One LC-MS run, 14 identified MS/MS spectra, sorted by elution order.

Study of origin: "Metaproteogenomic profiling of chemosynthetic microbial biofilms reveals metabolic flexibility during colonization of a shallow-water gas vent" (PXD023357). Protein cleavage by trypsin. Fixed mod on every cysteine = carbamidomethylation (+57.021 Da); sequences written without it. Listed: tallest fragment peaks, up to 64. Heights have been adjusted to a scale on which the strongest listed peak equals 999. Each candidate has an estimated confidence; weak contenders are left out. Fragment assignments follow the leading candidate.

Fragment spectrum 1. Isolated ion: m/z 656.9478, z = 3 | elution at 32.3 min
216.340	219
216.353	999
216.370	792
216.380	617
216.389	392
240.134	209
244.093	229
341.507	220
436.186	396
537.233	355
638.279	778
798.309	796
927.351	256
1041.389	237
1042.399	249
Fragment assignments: 798.31: y6, 638.28: y5, 436.19: y3, 537.23: y4, 927.35: y7, 1042.40: y8+i, 1041.39: y8, 244.09: internal EN, 240.13: b2-NH3
Best candidate: QKDLAEENNECTTCEK, probability 90%
Calculated monoisotopic mass: 1967.8201 Da
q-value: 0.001

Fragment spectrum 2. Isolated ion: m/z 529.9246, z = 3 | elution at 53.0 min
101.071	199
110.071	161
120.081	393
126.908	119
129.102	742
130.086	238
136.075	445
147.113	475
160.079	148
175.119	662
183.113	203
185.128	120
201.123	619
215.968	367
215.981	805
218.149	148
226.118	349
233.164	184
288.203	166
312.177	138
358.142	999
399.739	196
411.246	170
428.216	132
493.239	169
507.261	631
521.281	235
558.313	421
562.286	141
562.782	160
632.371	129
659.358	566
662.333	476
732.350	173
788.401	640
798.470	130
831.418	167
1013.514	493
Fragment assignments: 358.14: b3-H2O, 175.12: y1, 788.40: y6, 507.26: y8^2, 201.12: a2, 659.36: y5, 1013.51: y8, 558.31: y4, 120.08: Imm-F, 226.12: internal QP, 101.07: Imm-Q, 411.25: y3, 110.07: Imm-H, 562.78: y9-NH3^2, 562.29: y9-H2O^2, 312.18: y2
Best candidate: EVM(ox)AQPQETFVHR, probability 99%
Calculated monoisotopic mass: 1586.7511 Da
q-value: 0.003

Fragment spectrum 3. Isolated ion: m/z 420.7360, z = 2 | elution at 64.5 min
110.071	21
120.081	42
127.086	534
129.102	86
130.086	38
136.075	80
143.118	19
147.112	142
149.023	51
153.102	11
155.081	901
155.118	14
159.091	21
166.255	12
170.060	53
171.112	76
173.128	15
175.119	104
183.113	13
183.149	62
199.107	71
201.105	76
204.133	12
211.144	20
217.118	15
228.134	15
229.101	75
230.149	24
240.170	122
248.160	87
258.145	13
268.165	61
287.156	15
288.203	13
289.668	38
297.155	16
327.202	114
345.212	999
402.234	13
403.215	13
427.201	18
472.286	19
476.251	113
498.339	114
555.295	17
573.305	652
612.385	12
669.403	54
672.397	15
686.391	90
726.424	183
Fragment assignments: 345.21: y3, 155.08: b2, 573.31: y5, 127.09: a2, 147.11: y1, 240.17: a3, 327.20: y3-H2O, 476.25: y4, 686.39: y6, 248.16: y2, 129.10: y1-H2O, 171.11: internal PT-CO, 201.11: internal PM-CO, 229.10: internal PM, 199.11: internal PT, 183.15: internal PI-CO, 268.17: b3, 130.09: y1-NH3, 230.15: y2-H2O, 211.14: internal PI, 427.20: internal PMPT, 555.30: y5-H2O, 287.16: y5^2
Best candidate: GPIPMPTK, probability 99%
Calculated monoisotopic mass: 839.4575 Da
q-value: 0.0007

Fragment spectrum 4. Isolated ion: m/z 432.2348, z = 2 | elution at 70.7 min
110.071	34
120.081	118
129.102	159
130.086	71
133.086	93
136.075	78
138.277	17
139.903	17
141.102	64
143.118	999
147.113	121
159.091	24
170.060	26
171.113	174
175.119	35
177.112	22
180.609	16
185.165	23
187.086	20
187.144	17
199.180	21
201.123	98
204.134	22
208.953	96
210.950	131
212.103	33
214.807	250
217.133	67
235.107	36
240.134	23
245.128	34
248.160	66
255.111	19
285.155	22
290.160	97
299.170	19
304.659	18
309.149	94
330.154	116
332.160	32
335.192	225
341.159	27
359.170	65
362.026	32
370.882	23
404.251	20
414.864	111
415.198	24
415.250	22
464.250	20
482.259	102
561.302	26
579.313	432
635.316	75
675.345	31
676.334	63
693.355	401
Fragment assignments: 143.12: a2, 579.31: y5, 693.36: y6, 335.19: y3, 171.11: b2, 129.10: y1-H2O, 147.11: y1, 120.08: Imm-F, 482.26: y4, 290.16: y5^2, 130.09: y1-NH3, 217.13: internal PF-CO, 248.16: y2, 359.17: internal NPF, 676.33: y6-NH3, 235.11: internal FS, 245.13: internal PF, 212.10: internal NP, 332.16: internal PFS, 675.35: y6-H2O, 561.30: y5-H2O, 285.16: b3, 464.25: y4-H2O
Best candidate: GINPFSTK, probability 99%
Calculated monoisotopic mass: 862.4549 Da
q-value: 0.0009

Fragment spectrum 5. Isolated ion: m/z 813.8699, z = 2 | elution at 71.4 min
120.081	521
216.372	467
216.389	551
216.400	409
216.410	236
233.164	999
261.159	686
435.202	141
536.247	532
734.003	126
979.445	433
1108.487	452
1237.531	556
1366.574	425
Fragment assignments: 233.16: a2, 261.16: b2, 1237.53: y10, 536.25: y4, 120.08: Imm-F, 1108.49: y9, 979.45: y8, 1366.57: y11, 435.20: y3
Best candidate: FLEEESNELTCQK, probability 99%
Calculated monoisotopic mass: 1625.7243 Da
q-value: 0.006

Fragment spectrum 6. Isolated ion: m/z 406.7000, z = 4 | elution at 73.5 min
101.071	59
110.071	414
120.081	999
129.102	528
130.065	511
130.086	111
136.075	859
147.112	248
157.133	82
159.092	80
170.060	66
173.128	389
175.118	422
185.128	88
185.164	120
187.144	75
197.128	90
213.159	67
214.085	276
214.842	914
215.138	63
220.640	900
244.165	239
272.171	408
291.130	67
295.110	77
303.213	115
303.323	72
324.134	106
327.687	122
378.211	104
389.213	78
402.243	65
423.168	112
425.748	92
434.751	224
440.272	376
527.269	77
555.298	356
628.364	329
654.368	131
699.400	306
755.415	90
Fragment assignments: 120.08: Imm-F, 220.64: y3^2, 175.12: y1, 110.07: Imm-H, 440.27: y3, 555.30: y4, 434.75: y7^2, 654.37: y5, 327.69: y5^2, 303.21: y2, 423.17: b3, 378.21: y6^2, 425.75: y7-H2O^2, 755.42: y6, 197.13: internal LT-H2O, 159.09: Imm-W, 295.11: b2, 187.14: internal LT-CO, 215.14: internal LT, 101.07: Imm-Q
Best candidate: FM(ox)QWM(ox)LTVDHKR, probability 99%
Calculated monoisotopic mass: 1622.7698 Da
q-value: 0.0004

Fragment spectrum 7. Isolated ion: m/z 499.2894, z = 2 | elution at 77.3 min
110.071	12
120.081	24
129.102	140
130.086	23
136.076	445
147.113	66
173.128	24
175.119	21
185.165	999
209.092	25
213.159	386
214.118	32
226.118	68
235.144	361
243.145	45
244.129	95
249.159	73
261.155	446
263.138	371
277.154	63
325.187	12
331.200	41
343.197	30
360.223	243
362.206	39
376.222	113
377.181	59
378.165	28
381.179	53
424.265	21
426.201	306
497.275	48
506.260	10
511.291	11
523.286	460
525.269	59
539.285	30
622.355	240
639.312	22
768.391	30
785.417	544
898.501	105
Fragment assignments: 185.17: a2, 785.42: y6, 523.29: y4, 261.16: y2, 136.08: Imm-Y, 213.16: b2, 263.14: internal YV, 235.14: internal YV-CO, 426.20: internal YVY, 360.22: y3, 622.36: y5, 129.10: y1-H2O, 376.22: b3, 898.50: y7, 244.13: y2-NH3, 249.16: internal LY-CO, 147.11: y1, 277.15: internal LY, 377.18: internal YVN, 525.27: internal YVYV, 243.15: y2-H2O, 362.21: internal VYV, 214.12: internal VN, 343.20: y3-NH3, 768.39: y6-NH3, 539.29: internal LYVY, 130.09: y1-NH3, 506.26: y4-NH3
Best candidate: VLYVYVNK, probability 99%
Calculated monoisotopic mass: 996.5644 Da
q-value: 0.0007

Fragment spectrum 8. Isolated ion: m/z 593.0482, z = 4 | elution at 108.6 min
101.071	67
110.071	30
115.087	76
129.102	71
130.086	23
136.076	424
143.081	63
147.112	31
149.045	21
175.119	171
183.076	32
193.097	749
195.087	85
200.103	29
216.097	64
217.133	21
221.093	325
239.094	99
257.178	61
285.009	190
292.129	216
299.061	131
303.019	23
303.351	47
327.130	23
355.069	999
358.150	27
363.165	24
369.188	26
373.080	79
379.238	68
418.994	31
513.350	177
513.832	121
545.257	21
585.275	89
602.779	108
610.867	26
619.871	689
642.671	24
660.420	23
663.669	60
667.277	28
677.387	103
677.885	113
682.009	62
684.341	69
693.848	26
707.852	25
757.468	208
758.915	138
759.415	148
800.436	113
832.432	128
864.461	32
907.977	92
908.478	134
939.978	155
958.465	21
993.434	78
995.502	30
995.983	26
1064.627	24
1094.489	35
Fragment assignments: 193.10: a2, 619.87: y10^2, 136.08: Imm-Y, 221.09: b2, 757.47: y6, 513.35: y4, 175.12: y1, 759.42: y12^2+i, 758.92: y12^2, 513.83: y8^2, 677.89: y11^2+i, 677.39: y11^2, 379.24: y6^2, 101.07: Imm-Q, 216.10: internal QS, 257.18: y4^2, 610.87: y10-H2O^2, 369.19: internal PDR, 660.42: y5
Best candidate: GYGTQSQMYDPDRIPFPLKR, probability 90%
Calculated monoisotopic mass: 2368.1634 Da
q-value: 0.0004

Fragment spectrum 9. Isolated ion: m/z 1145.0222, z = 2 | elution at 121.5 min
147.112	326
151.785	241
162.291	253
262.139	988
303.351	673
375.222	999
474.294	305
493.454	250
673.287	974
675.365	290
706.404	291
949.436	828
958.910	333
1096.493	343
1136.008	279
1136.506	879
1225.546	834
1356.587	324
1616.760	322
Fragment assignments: 375.22: y3, 262.14: y2, 673.29: b6, 1136.51: p-NH3^2, 1225.55: b10, 949.44: b8, 147.11: y1, 1356.59: b11, 1616.76: y13, 474.29: y4, 675.37: y6, 1136.01: p-H2O^2
Best candidate: TREGNDLYFEMEESNVLDK, probability 99%
Calculated monoisotopic mass: 2288.0267 Da
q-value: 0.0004

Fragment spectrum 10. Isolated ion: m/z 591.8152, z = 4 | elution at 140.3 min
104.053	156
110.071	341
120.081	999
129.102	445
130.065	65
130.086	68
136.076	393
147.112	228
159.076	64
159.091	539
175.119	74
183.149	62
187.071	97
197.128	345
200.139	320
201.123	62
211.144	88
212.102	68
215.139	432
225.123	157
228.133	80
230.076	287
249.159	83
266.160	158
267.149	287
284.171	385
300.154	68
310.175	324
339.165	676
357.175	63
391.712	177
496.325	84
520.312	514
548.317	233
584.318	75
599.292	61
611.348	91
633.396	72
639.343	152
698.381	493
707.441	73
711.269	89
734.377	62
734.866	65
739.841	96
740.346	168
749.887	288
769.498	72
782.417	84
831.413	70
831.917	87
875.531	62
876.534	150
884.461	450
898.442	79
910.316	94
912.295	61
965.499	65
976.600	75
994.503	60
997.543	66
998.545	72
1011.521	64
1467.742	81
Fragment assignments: 339.17: b3-H2O, 159.09: Imm-W, 698.38: y6, 884.46: y7, 129.10: y1-H2O, 215.14: a2, 284.17: y2, 110.07: Imm-H, 147.11: y1, 266.16: y2-H2O, 225.12: b2-H2O, 104.05: Imm-M, 611.35: y5, 496.33: y4, 1467.74: y12, 998.55: y8+i, 300.15: internal LGE, 130.09: y1-NH3, 997.54: y8, 357.18: b3, 734.38: y12^2
Best candidate: ELNLGELKPNMQLWSDLVHK, probability 90%
Calculated monoisotopic mass: 2363.2308 Da
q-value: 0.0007

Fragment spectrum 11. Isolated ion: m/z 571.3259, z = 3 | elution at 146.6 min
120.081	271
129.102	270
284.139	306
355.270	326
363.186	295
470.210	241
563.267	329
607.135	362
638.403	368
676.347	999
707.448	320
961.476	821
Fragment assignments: 676.35: y6, 961.48: y9, 638.40: b5, 563.27: y5, 355.27: b3, 284.14: internal PW, 363.19: y3, 129.10: y1-H2O
Best candidate: KLLPWIDGLLEASEK, probability 90%
Calculated monoisotopic mass: 1710.9556 Da
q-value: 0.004

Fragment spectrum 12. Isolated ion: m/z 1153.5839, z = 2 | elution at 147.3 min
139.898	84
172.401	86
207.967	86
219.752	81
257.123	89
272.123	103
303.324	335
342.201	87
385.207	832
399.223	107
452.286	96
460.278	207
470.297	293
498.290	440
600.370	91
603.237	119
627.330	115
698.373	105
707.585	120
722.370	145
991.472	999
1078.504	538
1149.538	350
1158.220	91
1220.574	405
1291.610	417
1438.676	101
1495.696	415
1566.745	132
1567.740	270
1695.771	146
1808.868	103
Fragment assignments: 991.47: y9, 385.21: b4, 1078.50: y10, 498.29: b5, 1291.61: y13, 1495.70: y15, 1220.57: y12, 1149.54: y11, 470.30: a5, 460.28: y4, 1695.77: y17, 722.37: y6, 1566.75: y16, 603.24: internal PGDFDA, 1808.87: y18, 272.12: internal GVD, 1438.68: y14, 342.20: internal DII
Best candidate: LGVDIIEAGFAAASPGDFDAIEK, probability 99%
Calculated monoisotopic mass: 2305.1478 Da
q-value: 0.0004

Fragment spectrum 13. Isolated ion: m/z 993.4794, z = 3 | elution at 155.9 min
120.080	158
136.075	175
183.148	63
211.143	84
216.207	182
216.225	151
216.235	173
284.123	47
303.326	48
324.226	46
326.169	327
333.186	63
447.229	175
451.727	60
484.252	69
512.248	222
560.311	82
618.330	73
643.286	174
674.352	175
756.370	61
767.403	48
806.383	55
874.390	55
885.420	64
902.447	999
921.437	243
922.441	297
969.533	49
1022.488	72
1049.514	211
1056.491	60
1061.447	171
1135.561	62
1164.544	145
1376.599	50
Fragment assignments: 902.45: y8, 326.17: internal PLD, 512.25: internal PLDW, 1049.51: y9, 674.35: y6, 447.23: y4, 136.08: Imm-Y, 643.29: internal PLDWM, 120.08: Imm-F, 1164.54: y10, 211.14: internal LP, 560.31: y5, 885.42: y8-NH3, 183.15: internal LP-CO, 333.19: y3, 451.73: y8^2, 324.23: b3
Best candidate: LLPLDWMPLSEQYNNDFPMNLNTGR, probability 90%
Calculated monoisotopic mass: 2977.4102 Da
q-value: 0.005

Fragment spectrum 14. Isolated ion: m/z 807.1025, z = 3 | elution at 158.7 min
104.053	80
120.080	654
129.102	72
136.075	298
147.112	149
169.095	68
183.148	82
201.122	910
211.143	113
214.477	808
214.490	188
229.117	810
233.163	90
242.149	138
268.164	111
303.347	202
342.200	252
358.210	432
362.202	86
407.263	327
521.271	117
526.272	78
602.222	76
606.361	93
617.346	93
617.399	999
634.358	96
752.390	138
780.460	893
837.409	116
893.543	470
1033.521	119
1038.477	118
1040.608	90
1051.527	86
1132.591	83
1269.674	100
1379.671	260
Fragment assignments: 617.40: y5, 201.12: a2, 780.46: y6, 229.12: b2, 120.08: Imm-F, 893.54: y7, 358.21: internal PLF, 407.26: y3, 136.08: Imm-Y, 1379.67: b12, 342.20: b3, 147.11: y1, 242.15: internal LQ, 1033.52: b9-H2O, 521.27: internal FIYP, 837.41: b7, 211.14: internal PL, 1269.67: y10, 1040.61: y8, 1051.53: b9, 1132.59: b10-H2O, 183.15: internal PL-CO, 526.27: b9^2, 129.10: y1-H2O
Best candidate: DLLQETHLTVNDFIYPLFIK, probability 99%
Calculated monoisotopic mass: 2418.2835 Da
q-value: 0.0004